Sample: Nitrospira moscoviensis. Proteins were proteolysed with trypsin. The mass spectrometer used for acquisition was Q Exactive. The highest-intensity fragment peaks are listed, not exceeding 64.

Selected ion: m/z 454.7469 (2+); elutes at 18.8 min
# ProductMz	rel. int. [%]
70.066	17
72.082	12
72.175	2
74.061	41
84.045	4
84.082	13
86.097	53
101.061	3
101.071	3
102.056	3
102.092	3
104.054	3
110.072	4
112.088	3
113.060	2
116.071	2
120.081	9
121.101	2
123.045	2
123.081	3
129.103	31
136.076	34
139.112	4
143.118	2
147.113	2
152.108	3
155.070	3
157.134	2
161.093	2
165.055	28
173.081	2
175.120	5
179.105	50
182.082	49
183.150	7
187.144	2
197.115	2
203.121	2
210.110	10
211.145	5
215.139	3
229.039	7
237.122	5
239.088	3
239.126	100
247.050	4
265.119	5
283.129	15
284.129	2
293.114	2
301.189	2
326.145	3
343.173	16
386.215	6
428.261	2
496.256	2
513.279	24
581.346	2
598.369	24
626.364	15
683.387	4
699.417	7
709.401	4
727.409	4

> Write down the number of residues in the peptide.
8 residues in total.

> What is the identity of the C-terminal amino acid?
The residue is tyrosine (Y).

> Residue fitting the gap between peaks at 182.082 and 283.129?
gap=101.047; residue=threonine (T); residue mass=101.048

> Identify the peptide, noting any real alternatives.
#1 RADIGLTY 0.95

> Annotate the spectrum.
86.097 -> immonium L/I; 182.082 -> y1; 74.061 -> immonium T; 136.076 -> immonium Y; 598.369 -> a6; 513.279 -> b5; 343.173 -> b3; 626.364 -> b6; 283.129 -> y2; 699.417 -> a7; 265.119 -> y2-H2O; 727.409 -> b7; 709.401 -> b7-H2O; 112.088 -> immonium R-NH3; 326.145 -> b3-NH3; 496.256 -> b5-NH3

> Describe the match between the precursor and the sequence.
A theoretical m/z of 454.7454 puts the error at +3.2 ppm.

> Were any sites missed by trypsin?
1; cleavage was missed after R1.